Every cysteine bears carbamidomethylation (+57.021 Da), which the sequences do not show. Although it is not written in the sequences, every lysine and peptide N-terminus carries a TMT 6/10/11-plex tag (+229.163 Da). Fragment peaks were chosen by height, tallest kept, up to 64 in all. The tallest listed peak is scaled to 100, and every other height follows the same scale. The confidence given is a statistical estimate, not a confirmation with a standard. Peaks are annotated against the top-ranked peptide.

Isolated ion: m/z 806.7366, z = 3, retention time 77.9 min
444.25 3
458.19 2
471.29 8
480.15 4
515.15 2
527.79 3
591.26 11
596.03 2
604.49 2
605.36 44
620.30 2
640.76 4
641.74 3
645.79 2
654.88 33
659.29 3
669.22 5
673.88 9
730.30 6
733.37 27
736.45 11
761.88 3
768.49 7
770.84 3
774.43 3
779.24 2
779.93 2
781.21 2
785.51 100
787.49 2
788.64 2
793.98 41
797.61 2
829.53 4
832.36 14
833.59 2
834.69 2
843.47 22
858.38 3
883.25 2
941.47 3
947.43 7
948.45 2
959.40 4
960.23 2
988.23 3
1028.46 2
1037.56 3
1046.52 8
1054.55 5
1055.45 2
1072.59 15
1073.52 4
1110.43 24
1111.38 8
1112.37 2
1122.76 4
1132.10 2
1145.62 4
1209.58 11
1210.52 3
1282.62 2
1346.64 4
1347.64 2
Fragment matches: 733.37 y_6; 832.36 y_7; 947.43 y_8; 1110.43 y_9; 1209.58 y_10; 1346.64 y_11; 673.88 y_11^2; 444.25 b_2; 659.29 b_4; 858.38 b_6; 959.40 b_7; 1072.59 b_8; 654.88 b_10^2; 736.45 b_11^2; 793.98 b_12^2; 843.47 b_13^2; 1122.76 b_18^2; 941.47 b_7-H2O; 1054.55 b_8-H2O; 605.36 y_10^2 or b_9^2; 948.45 y_8 13C; 960.23 b_7 13C; 1055.45 b_8-H2O 13C; 1073.52 b_8 13C; 1111.38 y_9 13C; 1210.52 y_10 13C; 1347.64 y_11 13C
Sequences that fit:
#1 VDSQAQTLHVYDVPAM[Oxidation]NER [99%]
Modifications: oxidation on M16 | Error: +1.3 ppm | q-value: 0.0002 | From protein: Eukaryotic translation initiation factor 3 subunit B (PAPYR_5684, A0ABQ8UJ95) | Protein's organism: Paratrimastix pyriformis | Precursor neutral mass: 2417.188 Da | Residues whose order the peaks leave open: V1-D2, S3-Q4, A5-Q6, P14-E18

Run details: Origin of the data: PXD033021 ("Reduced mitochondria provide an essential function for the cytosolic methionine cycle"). Origin (species): Paratrimastix pyriformis. Experimental condition: material: cells; tmt channels: differential centrifugation subcellular fractions (LOPIT). Enzyme: trypsin. Setup: Orbitrap Fusion, CID. Fragment tolerance: 0.5 m/z.